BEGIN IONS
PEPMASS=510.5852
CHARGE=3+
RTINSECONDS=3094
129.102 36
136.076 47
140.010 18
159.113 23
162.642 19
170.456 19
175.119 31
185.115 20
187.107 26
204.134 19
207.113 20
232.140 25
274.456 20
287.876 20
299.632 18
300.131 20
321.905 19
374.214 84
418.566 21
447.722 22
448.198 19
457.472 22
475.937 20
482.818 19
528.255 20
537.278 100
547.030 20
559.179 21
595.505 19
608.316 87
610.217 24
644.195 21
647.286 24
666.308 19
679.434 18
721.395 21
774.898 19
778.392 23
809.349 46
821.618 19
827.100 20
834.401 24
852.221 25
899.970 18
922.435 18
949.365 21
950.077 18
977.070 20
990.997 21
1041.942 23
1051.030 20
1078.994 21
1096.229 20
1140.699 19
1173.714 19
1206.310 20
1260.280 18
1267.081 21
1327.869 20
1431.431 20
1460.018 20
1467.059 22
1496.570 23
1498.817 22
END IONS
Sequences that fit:
1. AKYPSM[Oxidation]DLAYAAGR - good
Molecular formula: C67H104N18O21S | Calculated monoisotopic mass: 1528.7344 Da | Mass error: -0.4 ppm | Share of listed intensity explained: 29% | Cleavages seen: 6 of 13 | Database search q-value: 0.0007 | Protein: 1-deoxy-D-xylulose-5-phosphate reductoisomerase (CHLRE_12g546050v5, A0A2K3D6J2) | Neutral mass: 1528.734 Da | Order not shown by the fragments: A1-D7
Assigned peaks: y1 (175.119); y2 (232.140); y4 (374.214); y5 (537.278); y6 (608.316); y7 (721.395); b7 (809.349); b8 (922.435); immonium Y (136.076)

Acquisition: Species: Chlamydomonas reinhardtii. The sample: material: soluble secretome of mating gametes; extract: SDS-PAGE gel slice, tryptic digest. Proteins were digested with trypsin. Source instrument: Orbitrap Fusion.